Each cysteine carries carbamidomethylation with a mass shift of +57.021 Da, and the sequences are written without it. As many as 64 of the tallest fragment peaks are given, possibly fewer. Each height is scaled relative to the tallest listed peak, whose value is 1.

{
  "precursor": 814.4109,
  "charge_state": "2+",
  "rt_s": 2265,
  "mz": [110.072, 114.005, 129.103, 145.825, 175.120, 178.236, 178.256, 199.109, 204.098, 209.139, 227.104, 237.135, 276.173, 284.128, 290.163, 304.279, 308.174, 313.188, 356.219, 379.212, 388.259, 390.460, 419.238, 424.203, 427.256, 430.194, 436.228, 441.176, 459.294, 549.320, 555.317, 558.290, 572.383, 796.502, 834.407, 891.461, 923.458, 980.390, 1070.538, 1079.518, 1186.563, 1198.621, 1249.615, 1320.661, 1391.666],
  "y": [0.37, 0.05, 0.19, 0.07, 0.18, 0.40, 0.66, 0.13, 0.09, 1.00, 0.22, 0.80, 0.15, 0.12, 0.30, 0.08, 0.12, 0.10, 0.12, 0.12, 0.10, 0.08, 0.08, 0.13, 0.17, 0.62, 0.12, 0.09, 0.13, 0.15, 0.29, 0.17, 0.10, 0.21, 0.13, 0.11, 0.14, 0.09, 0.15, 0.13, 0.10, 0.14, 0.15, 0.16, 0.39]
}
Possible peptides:
#1 HVAAGISASEFKPEGQ | confident, 99%
Chemical formula: C71H110N20O24
Calculated mass: 1626.8002 Da
Explained intensity: 63%
Cleavages seen: 10 of 15
Precursor neutral mass: 1626.807 Da
Peptide ends: one end was not made by the enzyme
Residues the ladder does not order: H1-V2, S7-S9, P13-E14, G15-Q16
Fragment matches: 110.072 = immonium H, 199.109 = int(PE-CO), 204.098 = y2, 209.139 = a2, 227.104 = int(PE), 237.135 = b2, 276.173 = int(FK), 284.128 = int(PEG), 290.163 = b3-H2O, 308.174 = b3, 313.188 = int(AAGI), 379.212 = b4, 430.194 = y4, 436.228 = b5, 549.320 = b6, 558.290 = y5, 834.407 = y7, 923.458 = b10, 1070.538 = b11, 1079.518 = y10, 1198.621 = b12, 1249.615 = y12, 1320.661 = y13, 1391.666 = y14

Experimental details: The sample was obtained from Moorella thermoacetica ATCC 39073. Sample conditions: strain: ATCC 39073. For digestion, trypsin was used. Fragmentation: HCD; instrument: Orbitrap Fusion Lumos.